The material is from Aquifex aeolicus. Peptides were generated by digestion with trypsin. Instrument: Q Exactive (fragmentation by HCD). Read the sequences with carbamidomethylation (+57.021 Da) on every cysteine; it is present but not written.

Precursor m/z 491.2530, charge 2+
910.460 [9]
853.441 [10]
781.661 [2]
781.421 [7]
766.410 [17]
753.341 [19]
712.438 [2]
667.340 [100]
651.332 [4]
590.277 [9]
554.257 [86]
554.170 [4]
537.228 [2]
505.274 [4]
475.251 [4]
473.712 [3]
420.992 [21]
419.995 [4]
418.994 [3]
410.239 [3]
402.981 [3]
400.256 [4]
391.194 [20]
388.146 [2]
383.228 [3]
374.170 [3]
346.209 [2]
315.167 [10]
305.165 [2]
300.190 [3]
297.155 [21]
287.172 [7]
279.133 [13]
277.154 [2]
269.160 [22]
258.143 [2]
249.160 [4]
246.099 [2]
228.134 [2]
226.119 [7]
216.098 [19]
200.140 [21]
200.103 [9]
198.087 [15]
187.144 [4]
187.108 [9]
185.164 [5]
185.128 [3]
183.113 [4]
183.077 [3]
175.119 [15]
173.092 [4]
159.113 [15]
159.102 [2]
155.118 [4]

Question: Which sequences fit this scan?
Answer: AGSVIYSER 0.99

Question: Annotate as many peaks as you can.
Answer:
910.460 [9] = y8
853.441 [10] = y7
781.661 [2] = ?
781.421 [7] = ?
766.410 [17] = y6
753.341 [19] = ?
712.438 [2] = ?
667.340 [100] = y5
651.332 [4] = ?
590.277 [9] = ?
554.257 [86] = y4
554.170 [4] = ?
537.228 [2] = y4-NH3
505.274 [4] = ?
475.251 [4] = ?
473.712 [3] = ?
420.992 [21] = ?
419.995 [4] = ?
418.994 [3] = ?
410.239 [3] = b5-H2O
402.981 [3] = ?
400.256 [4] = ?
391.194 [20] = y3
388.146 [2] = ?
383.228 [3] = ?
374.170 [3] = y3-NH3
346.209 [2] = ?
315.167 [10] = b4
305.165 [2] = ?
300.190 [3] = SVI internal
297.155 [21] = b4-H2O
287.172 [7] = a4
279.133 [13] = ?
277.154 [2] = IY internal
269.160 [22] = ?
258.143 [2] = ?
249.160 [4] = IY-CO internal
246.099 [2] = ?
228.134 [2] = ?
226.119 [7] = ?
216.098 [19] = b3
200.140 [21] = ?
200.103 [9] = ?
198.087 [15] = b3-H2O
187.144 [4] = ?
187.108 [9] = SV internal
185.164 [5] = ?
185.128 [3] = ?
183.113 [4] = ?
183.077 [3] = ?
175.119 [15] = y1
173.092 [4] = ?
159.113 [15] = SV-CO internal
159.102 [2] = ?
155.118 [4] = ?